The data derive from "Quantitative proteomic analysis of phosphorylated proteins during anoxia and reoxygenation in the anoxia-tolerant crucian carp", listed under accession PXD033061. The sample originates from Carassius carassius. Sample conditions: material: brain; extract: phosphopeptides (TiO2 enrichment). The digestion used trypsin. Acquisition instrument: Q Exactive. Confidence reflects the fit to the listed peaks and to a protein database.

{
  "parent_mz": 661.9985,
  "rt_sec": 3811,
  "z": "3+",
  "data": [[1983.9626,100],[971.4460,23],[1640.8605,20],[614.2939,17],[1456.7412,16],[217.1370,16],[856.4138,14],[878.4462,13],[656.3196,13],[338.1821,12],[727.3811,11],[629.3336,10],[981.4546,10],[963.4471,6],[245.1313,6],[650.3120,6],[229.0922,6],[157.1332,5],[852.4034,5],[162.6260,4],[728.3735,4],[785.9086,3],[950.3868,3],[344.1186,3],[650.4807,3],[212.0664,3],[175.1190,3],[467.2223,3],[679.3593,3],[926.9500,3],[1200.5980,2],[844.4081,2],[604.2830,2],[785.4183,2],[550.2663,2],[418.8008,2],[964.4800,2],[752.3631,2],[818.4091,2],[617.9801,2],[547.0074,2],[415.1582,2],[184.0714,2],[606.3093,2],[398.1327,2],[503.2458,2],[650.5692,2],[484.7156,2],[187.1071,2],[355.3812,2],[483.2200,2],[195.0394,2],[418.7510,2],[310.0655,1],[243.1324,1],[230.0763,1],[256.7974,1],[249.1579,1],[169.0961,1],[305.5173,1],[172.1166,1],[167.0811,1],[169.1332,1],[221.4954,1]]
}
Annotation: 175.12 -> y1 +R, 338.18 -> y2 +Y, 467.22 -> y3 +E, 614.29 -> y4 +F, 727.38 -> y5 +L, 856.41 -> y6 +E, 971.45 -> y7 +D, 550.27 -> y8 2+ +K, 1200.60 -> y9 +T, 1456.74 -> y11 +KQ, 785.42 -> y12 2+ +L, 1640.86 -> y13 +A, 878.45 -> y14 2+ +D, 229.09 -> b2 +NN, 344.12 -> b3 +D, 415.16 -> b4 +A, 926.95 -> y15-NH3 2+, 212.07 -> b2-NH3, 398.13 -> b4-NH3, 656.32 -> p-NH3 3+, 1983.96 -> p, 230.08 -> int ND, 243.13 -> int EL
Leading candidate: NNDALKQTKDELFEYR (confidence 0.99)
Molecular formula: C86H134N24O30
Monoisotopic mass: 1982.9698 Da
Backbone bonds with an ion: 13 of 15
Order not fixed by the main ion series: K6-Q7